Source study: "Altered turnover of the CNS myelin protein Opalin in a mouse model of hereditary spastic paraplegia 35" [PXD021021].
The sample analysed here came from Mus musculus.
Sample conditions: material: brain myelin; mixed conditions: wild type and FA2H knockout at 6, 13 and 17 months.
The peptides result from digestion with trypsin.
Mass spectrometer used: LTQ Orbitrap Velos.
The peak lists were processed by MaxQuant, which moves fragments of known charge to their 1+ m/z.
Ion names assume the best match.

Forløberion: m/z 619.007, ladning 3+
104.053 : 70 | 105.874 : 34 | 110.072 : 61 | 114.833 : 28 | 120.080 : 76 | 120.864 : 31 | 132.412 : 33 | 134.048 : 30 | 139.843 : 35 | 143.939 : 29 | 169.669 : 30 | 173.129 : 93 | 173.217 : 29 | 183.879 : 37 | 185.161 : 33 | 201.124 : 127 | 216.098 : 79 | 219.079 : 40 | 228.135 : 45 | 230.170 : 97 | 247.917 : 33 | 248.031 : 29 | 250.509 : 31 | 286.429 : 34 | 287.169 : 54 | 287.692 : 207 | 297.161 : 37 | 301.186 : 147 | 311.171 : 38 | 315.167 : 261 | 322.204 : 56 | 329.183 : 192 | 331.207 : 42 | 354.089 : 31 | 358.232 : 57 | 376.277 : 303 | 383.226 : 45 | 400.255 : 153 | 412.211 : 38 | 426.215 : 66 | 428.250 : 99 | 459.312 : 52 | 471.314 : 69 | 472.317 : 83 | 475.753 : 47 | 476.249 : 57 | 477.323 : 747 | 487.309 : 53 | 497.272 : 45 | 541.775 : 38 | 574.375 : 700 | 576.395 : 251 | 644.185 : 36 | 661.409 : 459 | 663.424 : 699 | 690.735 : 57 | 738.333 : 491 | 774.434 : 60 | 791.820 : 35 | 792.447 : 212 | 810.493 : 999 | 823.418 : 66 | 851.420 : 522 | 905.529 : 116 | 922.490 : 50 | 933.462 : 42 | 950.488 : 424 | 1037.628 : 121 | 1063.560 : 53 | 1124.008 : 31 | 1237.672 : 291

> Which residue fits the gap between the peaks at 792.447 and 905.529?
The interval measures 113.082 and matches leucine or isoleucine (L/I), residue mass 113.084.

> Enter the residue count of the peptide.
The peptide is 15 residues long.

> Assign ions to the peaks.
{"Imm-M": 104.053, "Imm-H": 110.072, "internal-MS": 219.079, "internal-NL": 228.135, "tag ion": 230.170, "y3^2": 287.692, "y4-H2O^2": 322.204, "y4^2": 331.207, "y1": 376.277, "b8^2": 426.215, "y2-H2O": 459.312, "b9^2": 475.753, "y2": 477.323, "y3": 574.375, "y4": 661.409, "b7": 738.333, "y5-H2O": 774.434, "y5": 792.447, "b8": 851.420, "y6": 905.529, "a9": 922.490, "b9-NH3": 933.462, "b9": 950.488, "b10": 1063.560}

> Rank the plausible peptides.
HQLMGGNLVIMSPTK(tmt)
Probability: 0.99
Not ruled out: none

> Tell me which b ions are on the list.
b7, b8, b9 and b10.

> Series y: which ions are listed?
y1, y2, y3, y4, y5 and y6.